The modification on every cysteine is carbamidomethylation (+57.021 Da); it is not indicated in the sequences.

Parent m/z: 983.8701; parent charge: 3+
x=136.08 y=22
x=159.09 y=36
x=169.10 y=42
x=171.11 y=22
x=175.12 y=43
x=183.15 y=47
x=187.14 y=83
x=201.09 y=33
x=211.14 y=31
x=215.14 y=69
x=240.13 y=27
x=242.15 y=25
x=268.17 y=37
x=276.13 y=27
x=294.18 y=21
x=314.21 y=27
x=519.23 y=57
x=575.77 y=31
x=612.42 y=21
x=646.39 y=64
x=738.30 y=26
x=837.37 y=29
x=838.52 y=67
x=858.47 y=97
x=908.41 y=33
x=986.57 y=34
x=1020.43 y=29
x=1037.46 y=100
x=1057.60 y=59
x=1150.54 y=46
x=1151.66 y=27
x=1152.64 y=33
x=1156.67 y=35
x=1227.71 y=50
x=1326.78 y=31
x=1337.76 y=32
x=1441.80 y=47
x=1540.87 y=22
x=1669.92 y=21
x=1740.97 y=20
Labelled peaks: 175.12 = y1+ +R; 612.42 = y5+; 838.52 = y7+ +PE; 1337.76 = y11+; 169.10 = b2+ +AP; 240.13 = b3+ +A; 159.09 = immonium W
Candidates:
- APALGGSFTGLEPMGLLWALEPEKPLVR (90%)
PTMs: none | Share of listed intensity explained: 17% | Protein match: Acyl-CoA thioesterase 2 (LOC101092274, A0ABI8A1C5) | Location: 103-130 | Species: Felis catus

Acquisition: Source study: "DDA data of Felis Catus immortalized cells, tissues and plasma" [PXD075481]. Sample organism: Felis catus. The sample: material: brain tissue; health: healthy. Proteins were subjected to digestion with trypsin. These are HCD spectra acquired on Q Exactive HF.